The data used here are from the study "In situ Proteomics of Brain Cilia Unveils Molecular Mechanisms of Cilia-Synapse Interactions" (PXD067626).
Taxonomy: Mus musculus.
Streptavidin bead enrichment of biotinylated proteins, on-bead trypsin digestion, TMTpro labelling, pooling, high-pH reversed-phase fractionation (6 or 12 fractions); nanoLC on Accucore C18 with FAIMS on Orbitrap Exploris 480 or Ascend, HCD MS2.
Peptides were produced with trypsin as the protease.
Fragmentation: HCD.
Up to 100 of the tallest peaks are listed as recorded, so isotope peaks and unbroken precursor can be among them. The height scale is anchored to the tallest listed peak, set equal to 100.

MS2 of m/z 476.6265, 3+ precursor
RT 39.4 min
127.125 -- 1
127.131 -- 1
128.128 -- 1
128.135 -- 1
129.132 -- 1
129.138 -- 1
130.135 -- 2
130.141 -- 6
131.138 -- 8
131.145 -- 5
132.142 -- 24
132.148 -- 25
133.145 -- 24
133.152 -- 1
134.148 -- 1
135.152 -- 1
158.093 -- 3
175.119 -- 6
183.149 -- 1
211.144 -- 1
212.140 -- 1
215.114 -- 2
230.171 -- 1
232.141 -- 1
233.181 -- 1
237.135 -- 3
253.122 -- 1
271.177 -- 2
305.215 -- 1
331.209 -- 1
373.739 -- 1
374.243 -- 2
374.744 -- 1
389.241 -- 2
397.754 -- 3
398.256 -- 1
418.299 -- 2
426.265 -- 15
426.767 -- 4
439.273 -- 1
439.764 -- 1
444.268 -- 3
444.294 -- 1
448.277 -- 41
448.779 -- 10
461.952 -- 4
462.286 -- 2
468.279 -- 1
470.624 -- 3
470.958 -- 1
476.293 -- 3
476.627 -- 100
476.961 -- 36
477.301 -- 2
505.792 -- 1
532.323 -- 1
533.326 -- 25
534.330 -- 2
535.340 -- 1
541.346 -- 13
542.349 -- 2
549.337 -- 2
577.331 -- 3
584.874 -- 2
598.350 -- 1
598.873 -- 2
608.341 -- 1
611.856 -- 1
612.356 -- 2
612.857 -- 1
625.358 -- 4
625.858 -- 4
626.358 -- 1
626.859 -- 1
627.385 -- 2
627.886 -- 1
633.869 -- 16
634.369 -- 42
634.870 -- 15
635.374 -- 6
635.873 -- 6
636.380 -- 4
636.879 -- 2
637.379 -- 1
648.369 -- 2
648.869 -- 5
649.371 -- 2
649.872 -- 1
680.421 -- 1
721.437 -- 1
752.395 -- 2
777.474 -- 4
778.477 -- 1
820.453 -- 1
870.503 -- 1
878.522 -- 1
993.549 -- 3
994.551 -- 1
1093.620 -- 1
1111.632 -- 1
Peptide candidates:
#1 (+304.21)-IDTPRPLVGR	99%
Chemical formula: C57[13C]7H111N17[15N]2O17
Precursor error: -0.3 ppm
Intensity explained: 79%
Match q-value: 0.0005
Source protein: Serine/threonine-protein kinase mTOR (Mtor, Q9JLN9)
Order not fixed by the main ion series: P4-R5
Fragment annotation:
mz,ion
175.119,y1
232.141,y2
331.209,y3
444.294,y4
541.346,y5
271.177,y5^2
397.754,y7^2
448.277,y8^2
505.792,y9^2
418.299,b1
533.326,b2
634.369,b3
444.268,b5^2
549.337,b7^2
598.873,b8^2
627.385,b9^2
158.093,y1-NH3
215.114,y2-NH3
680.421,y6-NH3
777.474,y7-NH3
389.241,y7-NH3^2
878.522,y8-NH3
439.273,y8-H2O^2
439.764,y8-NH3^2
993.549,y9-NH3
870.503,b5-NH3
470.624,precursor-H2O^3
476.627,precursor^3
183.149,internal PL-CO
211.144,internal PL
305.215,cleaved tag
127.125,reporter
127.131,reporter
128.128,reporter
128.135,reporter
129.132,reporter
129.138,reporter
130.135,reporter
130.141,reporter
131.138,reporter
131.145,reporter
132.142,reporter
132.148,reporter
133.145,reporter
133.152,reporter
134.148,reporter
135.152,reporter
398.256,y7^2+i
448.779,y8^2+i
470.958,precursor-H2O^3+i
476.961,precursor^3+i
534.330,b2+i
542.349,y5+i
627.886,b9^2+i
635.374,b3+i
636.380,b3+2i
637.379,b3+3i
778.477,y7-NH3+i
994.551,y9-NH3+i